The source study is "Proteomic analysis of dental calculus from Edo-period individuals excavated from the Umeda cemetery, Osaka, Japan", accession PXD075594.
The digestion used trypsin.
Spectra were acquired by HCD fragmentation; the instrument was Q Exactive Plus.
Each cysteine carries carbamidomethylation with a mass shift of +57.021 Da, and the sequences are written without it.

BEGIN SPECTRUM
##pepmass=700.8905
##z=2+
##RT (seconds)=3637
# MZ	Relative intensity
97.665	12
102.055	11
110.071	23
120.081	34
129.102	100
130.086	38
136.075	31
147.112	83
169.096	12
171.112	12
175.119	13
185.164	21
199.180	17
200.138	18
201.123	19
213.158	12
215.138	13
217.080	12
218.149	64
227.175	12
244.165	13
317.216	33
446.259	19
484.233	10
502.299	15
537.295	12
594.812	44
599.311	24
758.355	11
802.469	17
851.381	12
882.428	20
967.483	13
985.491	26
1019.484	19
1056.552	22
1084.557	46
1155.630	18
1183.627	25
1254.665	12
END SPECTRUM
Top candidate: VIDRDGIESVVAK
Assignment confidence: high, 99%
PTMs: none
Elemental formula: C60H105N17O21
Calculated monoisotopic mass: 1399.7671 Da
Share of listed intensity explained: 68%
Bonds covered: 7 of 12
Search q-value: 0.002
Measured neutral mass: 1399.766 Da
Stretches of unproven order: V1-I2, R4-D5, G6-S9
Ion assignments:
- 147.112: y1
- 218.149: y2
- 317.216: y3
- 802.469: y8
- 537.295: y10++
- 594.812: y11++
- 213.158: b2
- 599.311: b5
- 985.491: b9
- 1084.557: b10
- 1183.627: b11
- 1254.665: b12
- 129.102: y1-H2O
- 130.086: y1-NH3
- 200.138: y2-H2O
- 201.123: y2-NH3
- 967.483: b9-H2O
- 185.164: a2
- 1155.630: a11
- 171.112: internal GI
- 217.080: internal ES
- 102.055: immonium E